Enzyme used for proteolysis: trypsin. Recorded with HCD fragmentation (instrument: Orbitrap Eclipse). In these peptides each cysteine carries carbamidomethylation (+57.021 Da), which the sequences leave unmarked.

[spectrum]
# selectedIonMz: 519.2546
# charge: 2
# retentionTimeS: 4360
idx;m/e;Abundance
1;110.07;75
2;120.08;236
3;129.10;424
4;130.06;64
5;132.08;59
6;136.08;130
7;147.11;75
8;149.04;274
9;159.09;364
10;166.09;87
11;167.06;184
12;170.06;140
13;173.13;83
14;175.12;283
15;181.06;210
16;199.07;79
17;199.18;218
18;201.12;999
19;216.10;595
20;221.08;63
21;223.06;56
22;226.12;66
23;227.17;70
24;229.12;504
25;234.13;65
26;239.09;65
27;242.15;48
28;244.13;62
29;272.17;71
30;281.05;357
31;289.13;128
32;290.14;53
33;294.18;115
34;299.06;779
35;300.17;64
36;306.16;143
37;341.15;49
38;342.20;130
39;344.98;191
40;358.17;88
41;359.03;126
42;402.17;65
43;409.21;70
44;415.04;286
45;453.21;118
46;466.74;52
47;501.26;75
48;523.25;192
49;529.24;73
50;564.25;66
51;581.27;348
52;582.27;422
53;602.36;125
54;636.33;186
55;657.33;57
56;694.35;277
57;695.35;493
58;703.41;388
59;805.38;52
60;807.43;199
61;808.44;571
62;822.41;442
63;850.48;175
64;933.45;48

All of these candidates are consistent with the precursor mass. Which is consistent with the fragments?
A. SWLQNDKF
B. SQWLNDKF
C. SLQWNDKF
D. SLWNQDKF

Answer: B

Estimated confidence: 99%
Annotated peaks: imm. F (120.08) | imm. W (159.09) | y1 (166.09) | b2-NH3 (199.07) | b2 (216.10) | y2 (294.18) | internal NDK (358.17) | b3 (402.17) | y3 (409.21) | y7-H2O 2+ (466.74) | y4 (523.25) | internal WLND (529.24) | y5 (636.33) | y6-NH3 (805.38) | y6 (822.41) | y7-NH3 (933.45)